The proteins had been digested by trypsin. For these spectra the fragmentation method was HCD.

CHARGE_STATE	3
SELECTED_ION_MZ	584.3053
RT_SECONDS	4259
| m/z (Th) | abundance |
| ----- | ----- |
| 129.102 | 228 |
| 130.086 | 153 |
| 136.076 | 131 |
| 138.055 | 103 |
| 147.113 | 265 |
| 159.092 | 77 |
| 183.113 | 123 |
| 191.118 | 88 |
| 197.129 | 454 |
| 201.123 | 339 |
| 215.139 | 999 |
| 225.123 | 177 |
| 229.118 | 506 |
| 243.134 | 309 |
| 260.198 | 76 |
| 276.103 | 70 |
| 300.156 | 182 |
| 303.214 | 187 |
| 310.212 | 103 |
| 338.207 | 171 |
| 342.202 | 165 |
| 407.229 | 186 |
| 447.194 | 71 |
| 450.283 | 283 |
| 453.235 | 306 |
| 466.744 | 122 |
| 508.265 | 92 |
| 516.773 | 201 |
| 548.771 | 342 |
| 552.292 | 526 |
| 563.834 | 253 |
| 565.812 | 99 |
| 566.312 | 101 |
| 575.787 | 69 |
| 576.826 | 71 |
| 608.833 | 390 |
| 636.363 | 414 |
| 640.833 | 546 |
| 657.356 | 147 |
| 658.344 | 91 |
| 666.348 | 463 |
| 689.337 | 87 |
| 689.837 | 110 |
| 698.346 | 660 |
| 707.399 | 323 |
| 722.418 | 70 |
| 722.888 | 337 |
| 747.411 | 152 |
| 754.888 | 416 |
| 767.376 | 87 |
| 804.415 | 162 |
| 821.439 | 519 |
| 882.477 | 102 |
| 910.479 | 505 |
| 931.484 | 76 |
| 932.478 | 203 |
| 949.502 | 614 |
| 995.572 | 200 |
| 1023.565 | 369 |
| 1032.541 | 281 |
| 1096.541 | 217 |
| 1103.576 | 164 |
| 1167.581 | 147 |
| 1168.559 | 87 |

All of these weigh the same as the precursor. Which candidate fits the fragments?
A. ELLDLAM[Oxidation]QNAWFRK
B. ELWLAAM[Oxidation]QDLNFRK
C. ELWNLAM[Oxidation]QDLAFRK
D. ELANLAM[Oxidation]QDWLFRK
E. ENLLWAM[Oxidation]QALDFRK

The answer is A.

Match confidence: 99%
What each peak is:
  129.102 y1-H2O
  130.086 y1-NH3
  147.113 y1
  159.092 immonium W
  201.123 internal LD-CO
  215.139 a2
  225.123 b2-H2O
  229.118 internal LD
  243.134 b2
  276.103 internal M[Oxidation]Q
  300.156 internal DLA
  303.214 y2
  338.207 b3-H2O
  342.202 internal LLD
  447.194 internal DLAM[Oxidation]
  450.283 y3
  453.235 b4-H2O
  466.744 y7-NH3++
  516.773 y8-CH4SO++
  548.771 y8++
  608.833 y10-CH4SO++
  636.363 y4
  640.833 y10++
  666.348 y11-CH4SO++
  689.337 y11-H2O++
  689.837 y11-NH3++
  698.346 y11++
  707.399 y5
  722.888 y12-CH4SO++
  754.888 y12++
  804.415 y6-NH3
  821.439 y6
  932.478 y7-NH3
  949.502 y7
  1032.541 y8-CH4SO
  1096.541 y8
  1103.576 y9-CH4SO
  1167.581 y9